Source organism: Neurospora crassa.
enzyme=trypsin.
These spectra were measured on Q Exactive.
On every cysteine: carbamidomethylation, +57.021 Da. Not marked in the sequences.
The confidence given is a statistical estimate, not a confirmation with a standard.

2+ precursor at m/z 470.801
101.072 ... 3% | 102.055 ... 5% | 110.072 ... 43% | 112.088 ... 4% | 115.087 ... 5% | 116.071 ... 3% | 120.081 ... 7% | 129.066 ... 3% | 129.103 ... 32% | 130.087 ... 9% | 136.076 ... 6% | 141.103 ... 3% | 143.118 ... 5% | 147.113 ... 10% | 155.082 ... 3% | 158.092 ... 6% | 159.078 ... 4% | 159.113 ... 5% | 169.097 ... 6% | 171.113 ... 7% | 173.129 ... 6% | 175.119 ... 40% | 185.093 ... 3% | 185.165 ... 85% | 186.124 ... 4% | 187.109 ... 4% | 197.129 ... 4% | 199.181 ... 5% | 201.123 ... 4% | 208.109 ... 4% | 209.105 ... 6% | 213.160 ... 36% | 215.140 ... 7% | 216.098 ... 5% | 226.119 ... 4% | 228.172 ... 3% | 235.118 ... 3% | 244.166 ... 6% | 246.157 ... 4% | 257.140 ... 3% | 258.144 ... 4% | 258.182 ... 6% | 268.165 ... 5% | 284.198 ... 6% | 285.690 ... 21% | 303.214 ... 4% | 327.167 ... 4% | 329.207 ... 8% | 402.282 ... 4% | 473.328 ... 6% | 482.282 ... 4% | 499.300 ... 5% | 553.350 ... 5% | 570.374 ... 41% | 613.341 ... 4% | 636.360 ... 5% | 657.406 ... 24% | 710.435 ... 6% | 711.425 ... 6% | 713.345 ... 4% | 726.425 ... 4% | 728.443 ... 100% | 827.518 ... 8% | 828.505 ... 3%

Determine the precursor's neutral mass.
The calculation (m/z − 1.00728) × 2 returns 939.587 Da.

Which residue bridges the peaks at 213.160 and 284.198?
The separation is 71.038, consistent with alanine (A) at residue mass 71.037.

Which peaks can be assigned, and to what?
y1 +R at 175.119 | y2 +K at 303.214 | y3 +V at 402.282 | y5 +PA at 570.374 | y5 2+ at 285.690 | y6 +S at 657.406 | y6 2+ at 329.207 | y7 +A at 728.443 | y8 +V at 827.518 | b2 +LV at 213.160 | b3 +A at 284.198 | y1-NH3 at 158.092 | y5-NH3 at 553.350 | y7-H2O at 710.435 | a2 at 185.165 | int(PA-CO) at 141.103 | int(VA-CO) at 143.118 | int(AS) at 159.078 | int(PA) at 169.097 | int(VA) at 171.113 | int(SP) at 185.093 | int(VK) at 228.172 | int(VAS) at 258.144 | int(PAV) at 268.165 | int(ASPA) at 327.167 | imm(R-NH3) at 112.088

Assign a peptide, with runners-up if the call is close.
LVASPAVKR
Posterior probability: 0.99

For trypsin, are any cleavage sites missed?
1, C-terminal to K8.

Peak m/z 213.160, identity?
That peak, m/z 213.160, is b2: the first 2 residues (LV), charge 1+.

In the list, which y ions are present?
y1, y2, y3, y5, y6, y7 and y8.